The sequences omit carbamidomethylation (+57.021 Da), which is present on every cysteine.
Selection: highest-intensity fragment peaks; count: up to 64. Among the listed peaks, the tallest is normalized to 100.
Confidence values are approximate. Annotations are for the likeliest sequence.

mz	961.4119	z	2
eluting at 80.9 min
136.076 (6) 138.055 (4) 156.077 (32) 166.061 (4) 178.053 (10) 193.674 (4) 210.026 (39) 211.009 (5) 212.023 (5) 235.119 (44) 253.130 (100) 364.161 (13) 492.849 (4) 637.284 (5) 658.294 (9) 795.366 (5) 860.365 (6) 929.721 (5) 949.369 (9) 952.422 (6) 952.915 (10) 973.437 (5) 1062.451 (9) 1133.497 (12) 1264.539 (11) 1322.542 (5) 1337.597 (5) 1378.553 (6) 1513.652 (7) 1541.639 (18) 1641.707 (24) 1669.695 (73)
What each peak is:
136.076  immonium Y
156.077  y1
235.119  y2-H2O
253.130  y2
364.161  y3-NH3
658.294  y6
860.365  y8
949.369  b9
1062.451  b10
1133.497  b11
1264.539  b12
1541.639  b15
1641.707  a16
1669.695  b16
Matches:
#1 SMDGARDSEIAMGGYQPH - 0.90
Molecular formula: C78H120N24O29S2
Theoretical neutral mass: 1920.8094 Da
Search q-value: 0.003
Measured neutral mass: 1920.809 Da
Specificity: one end was not made by the enzyme
Residues whose order the peaks leave open: S1-E9, G13-Y15

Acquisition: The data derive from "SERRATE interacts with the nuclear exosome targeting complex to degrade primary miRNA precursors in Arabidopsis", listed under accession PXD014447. Derived from Arabidopsis thaliana. Protease used: trypsin. The experiment used Q Exactive as its mass spectrometer.